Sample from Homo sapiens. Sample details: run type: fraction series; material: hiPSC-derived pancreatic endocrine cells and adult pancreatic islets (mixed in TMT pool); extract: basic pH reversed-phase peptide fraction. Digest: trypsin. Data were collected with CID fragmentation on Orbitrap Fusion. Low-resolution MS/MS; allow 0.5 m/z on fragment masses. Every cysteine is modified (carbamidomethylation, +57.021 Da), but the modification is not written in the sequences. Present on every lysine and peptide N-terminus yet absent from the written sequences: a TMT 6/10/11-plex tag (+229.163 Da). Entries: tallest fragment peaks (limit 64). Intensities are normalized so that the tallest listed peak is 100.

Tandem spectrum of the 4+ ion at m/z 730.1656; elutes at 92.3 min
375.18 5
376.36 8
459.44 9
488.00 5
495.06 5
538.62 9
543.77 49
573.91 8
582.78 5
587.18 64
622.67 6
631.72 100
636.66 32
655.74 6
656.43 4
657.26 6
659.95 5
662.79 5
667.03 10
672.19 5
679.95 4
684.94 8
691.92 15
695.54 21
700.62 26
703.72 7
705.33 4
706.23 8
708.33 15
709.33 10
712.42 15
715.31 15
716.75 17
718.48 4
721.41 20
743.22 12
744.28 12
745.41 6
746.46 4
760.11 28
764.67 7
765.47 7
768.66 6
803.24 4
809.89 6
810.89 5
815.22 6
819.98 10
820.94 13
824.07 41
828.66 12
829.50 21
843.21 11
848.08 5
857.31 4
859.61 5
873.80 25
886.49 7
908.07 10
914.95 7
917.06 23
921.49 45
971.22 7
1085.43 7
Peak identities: 631.72 b(9)++; 587.18 y(7)++; 543.77 y(6)++; 824.07 b(12)++; 636.66 y(8)++; 760.11 b(11)++; 700.62 y(9)++; 873.80 b(13)++; 917.06 b(14)++; 695.54 b(10)++; 712.42 b(4)-NH3+; 908.07 b(14)-H2O++; 459.44 y(4)++ or a(2)+; 538.62 b(7)++; 573.91 b(8)++; 376.36 y(1)+; 886.49 y(12)++
Possible sequences:
  TRELQSMADQEQVSPAAIKK (confidence 0.99)
PTMs: only the fixed ones; Formula: C117[13C]12H220N31[15N]3O39S; Theoretical neutral mass: 2916.6311 Da; Mass error: +0.7 ppm; Intensity explained: 53%; Cleavages seen: 9 of 19; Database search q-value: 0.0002; Protein's organism: Homo sapiens; Measured neutral mass: 2916.633 Da